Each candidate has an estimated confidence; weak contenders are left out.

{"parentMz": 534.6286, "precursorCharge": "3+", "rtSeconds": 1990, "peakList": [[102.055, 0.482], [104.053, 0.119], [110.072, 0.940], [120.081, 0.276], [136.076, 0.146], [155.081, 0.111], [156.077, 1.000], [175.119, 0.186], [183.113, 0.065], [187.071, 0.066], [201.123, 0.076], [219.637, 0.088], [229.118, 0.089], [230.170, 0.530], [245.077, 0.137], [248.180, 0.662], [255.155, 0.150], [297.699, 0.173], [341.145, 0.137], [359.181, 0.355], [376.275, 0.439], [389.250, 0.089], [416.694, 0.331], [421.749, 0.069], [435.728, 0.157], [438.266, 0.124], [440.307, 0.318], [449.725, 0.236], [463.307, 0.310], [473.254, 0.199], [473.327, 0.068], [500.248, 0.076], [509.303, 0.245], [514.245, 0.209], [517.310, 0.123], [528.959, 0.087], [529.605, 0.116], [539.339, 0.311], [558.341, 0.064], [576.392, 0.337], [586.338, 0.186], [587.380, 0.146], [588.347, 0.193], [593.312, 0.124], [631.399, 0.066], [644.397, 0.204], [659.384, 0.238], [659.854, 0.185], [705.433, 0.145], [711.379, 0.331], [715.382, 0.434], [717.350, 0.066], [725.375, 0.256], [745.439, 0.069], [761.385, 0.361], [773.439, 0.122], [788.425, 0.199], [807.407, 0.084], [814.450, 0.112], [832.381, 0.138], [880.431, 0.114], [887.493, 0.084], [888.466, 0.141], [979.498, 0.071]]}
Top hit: (+229.16)-ENLEVEAAQTLR
Reliability: very strong, 99%
Also possible: none close
Modified residues: a TMT 6/10/11-plex tag on the N-terminus
Chemical formula: C65[13C]4H117N18[15N]O24
Calculated mass: 1600.8623 Da
Precursor error: +1.0 ppm
Intensity explained: 23%
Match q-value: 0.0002
Organism: Oceanidesulfovibrio marinus
Order taken from the database: E1-N2, T10-L11
Peak assignments: 102.055 -> immonium E, 175.119 -> y1, 230.170 -> cleaved tag, 389.250 -> y3, 473.254 -> b2, 517.310 -> y4, 558.341 -> a3, 586.338 -> b3, 588.347 -> y5, 659.384 -> y6, 715.382 -> b4, 788.425 -> y7, 814.450 -> b5, 887.493 -> y8

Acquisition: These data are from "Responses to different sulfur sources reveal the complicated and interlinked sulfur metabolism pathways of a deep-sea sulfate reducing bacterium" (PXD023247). The material is from Oceanidesulfovibrio marinus. Cleaved with trypsin. Instrument: Q Exactive Plus; fragmentation: HCD.